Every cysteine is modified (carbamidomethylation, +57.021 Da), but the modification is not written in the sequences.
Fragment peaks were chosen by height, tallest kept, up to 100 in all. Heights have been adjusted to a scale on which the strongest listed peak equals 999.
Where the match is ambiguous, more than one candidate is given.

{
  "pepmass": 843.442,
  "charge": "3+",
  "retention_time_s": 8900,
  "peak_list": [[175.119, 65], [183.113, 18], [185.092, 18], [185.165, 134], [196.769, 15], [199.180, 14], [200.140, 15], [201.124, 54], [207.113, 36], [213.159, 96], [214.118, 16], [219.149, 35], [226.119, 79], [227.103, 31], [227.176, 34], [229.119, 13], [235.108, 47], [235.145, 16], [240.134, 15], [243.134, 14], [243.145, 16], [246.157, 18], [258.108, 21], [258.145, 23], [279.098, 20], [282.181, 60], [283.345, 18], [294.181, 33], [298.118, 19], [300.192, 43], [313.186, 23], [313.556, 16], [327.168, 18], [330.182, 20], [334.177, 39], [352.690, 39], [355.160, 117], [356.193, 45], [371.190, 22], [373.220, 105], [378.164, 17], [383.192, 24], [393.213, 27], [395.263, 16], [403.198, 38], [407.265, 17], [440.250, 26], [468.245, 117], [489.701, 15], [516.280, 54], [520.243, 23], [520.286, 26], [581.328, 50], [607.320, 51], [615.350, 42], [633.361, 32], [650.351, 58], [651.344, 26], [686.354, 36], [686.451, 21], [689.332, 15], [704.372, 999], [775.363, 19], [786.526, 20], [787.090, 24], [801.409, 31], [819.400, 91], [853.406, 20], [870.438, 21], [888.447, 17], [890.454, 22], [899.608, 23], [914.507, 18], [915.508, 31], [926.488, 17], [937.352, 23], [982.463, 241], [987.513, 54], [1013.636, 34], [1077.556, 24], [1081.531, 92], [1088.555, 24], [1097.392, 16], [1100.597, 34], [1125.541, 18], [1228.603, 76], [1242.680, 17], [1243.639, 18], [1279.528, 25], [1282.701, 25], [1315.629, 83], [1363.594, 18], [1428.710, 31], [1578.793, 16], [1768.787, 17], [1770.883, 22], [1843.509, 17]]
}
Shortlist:
1) LVSIGYPQELLSFVYDPSFPTR (99%)
Mods: none
Monoisotopic mass: 2527.2999 Da
Matched intensity: 72%
Bonds covered: 15 of 21
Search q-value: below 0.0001
Protein's organism: Dicentrarchus labrax
Precursor neutral mass: 2527.304 Da
Fragment ions: 704.37 y6+; 982.46 y8+; 185.17 a2+; 468.25 int(PQEL); 355.16 int(PQE); 373.22 y3+; 213.16 b2+; 1081.53 y9+; 819.40 y7+; 1315.63 y11+; 226.12 int(PQ); 1228.60 y10+; 175.12 y1+; 282.18 b3-H2O+; 201.12 int(SI); 987.51 b9+; 607.32 y5+; 581.33 int(PQELL); 235.11 int(SF); 356.19 y3-NH3+; 300.19 b3+; 615.35 b6-H2O+; 352.69 y6++; 334.18 int(IGY); 207.11 int(SF-CO); 227.18 int(LL); 1100.60 b10+; 633.36 b6+; 1428.71 y12+; 520.29 y4+; 1282.70 b12-H2O+; 258.15 int(SIG); 371.19 int(QEL); 258.11 int(QE); 279.10 int(YD); 183.11 int(SI-H2O); 185.09 int(PS); 378.16 int(VYD); 395.26 b4-H2O+; 240.13 int(SIG-H2O); 199.18 int(LL-CO); 243.13 int(EL)

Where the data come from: Species of origin: Dicentrarchus labrax. The protease used was trypsin. The mass spectrometer was Q Exactive.